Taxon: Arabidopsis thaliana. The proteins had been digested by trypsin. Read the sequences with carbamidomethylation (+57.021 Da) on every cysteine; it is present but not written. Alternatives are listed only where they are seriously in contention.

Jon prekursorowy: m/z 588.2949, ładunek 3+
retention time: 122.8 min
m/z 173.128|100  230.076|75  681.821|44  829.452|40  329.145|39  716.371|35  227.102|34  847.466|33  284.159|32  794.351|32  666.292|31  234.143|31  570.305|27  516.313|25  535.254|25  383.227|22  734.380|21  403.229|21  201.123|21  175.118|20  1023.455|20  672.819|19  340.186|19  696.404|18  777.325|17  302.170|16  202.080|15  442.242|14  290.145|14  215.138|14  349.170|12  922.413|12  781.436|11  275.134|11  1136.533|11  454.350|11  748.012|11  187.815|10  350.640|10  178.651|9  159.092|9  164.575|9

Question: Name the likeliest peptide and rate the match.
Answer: SLTVPELTQQMWDSK
Reliability: 99%

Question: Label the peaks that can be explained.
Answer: 234.143 -> y2; 349.170 -> y3; 535.254 -> y4; 666.292 -> y5; 794.351 -> y6; 922.413 -> y7; 1023.455 -> y8; 1136.533 -> y9; 681.821 -> y11++; 201.123 -> b2; 302.170 -> b3; 777.325 -> y6-NH3; 672.819 -> y11-H2O++; 284.159 -> b3-H2O; 383.227 -> b4-H2O; 173.128 -> a2; 215.138 -> internal-LT; 227.102 -> internal-PE; 340.186 -> internal-PEL; 159.092 -> imm. W

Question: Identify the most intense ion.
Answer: m/z: 173.128 | Ion: a2 | Description: the first 2 residues (SL), charge 1+, minus CO

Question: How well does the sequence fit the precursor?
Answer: The error is +1.2 ppm, given a calculated m/z of 588.2942.